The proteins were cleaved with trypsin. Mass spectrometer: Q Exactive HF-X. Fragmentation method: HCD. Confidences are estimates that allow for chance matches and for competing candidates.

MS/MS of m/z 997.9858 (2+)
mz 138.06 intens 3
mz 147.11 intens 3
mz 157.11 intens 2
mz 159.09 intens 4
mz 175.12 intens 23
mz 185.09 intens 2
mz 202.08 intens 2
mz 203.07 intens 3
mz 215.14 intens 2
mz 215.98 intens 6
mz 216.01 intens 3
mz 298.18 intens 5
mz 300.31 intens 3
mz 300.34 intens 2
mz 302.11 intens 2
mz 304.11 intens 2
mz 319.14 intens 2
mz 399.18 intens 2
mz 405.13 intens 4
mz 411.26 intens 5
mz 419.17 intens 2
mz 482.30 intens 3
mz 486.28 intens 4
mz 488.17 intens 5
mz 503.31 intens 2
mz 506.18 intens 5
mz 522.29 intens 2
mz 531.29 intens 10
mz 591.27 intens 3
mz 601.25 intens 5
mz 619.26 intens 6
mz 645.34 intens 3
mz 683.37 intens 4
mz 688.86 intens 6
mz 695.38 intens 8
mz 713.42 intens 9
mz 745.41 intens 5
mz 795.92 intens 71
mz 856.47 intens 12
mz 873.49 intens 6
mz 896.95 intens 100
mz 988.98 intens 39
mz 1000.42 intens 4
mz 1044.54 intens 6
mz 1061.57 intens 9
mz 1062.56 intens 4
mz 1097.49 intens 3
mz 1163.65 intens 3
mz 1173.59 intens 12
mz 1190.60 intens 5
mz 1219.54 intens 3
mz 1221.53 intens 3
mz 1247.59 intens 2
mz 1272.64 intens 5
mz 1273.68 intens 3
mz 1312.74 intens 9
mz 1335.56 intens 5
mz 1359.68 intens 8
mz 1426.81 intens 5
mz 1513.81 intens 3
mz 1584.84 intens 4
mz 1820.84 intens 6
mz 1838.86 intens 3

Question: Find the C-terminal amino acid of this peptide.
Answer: Arginine [R].

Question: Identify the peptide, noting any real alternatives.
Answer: {"SDSDTLSVETSPSSVATRR": 0.99}

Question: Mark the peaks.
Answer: {"y1": 175.12, "y4": 503.31, "y8": 873.49, "y10": 1061.57, "y10++": 531.29, "y11": 1190.60, "y12++": 645.34, "y13++": 688.86, "y14++": 745.41, "y15++": 795.92, "y17++": 896.95, "b2": 203.07, "b4": 405.13, "b5": 506.18, "b6": 619.26, "b12": 1219.54, "b18": 1820.84, "y1-H2O": 157.11, "y4-NH3": 486.28, "y8-NH3": 856.47, "y10-NH3": 1044.54, "y10-H2O++": 522.29, "y11-NH3": 1173.59, "y12-NH3": 1272.64, "y13-NH3": 1359.68, "b5-H2O": 488.17, "b6-H2O": 601.25, "a6": 591.27, "precursor-H2O++": 988.98, "SP internal": 185.09, "TL internal": 215.14}

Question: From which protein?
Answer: DNA (cytosine-5)-methyltransferase 1 (Dnmt1, P13864), residues 140 to 158.

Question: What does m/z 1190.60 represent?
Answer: The ion y11 accounts for m/z 1190.60: the last 11 residues (ETSPSSVATRR), charge 1+.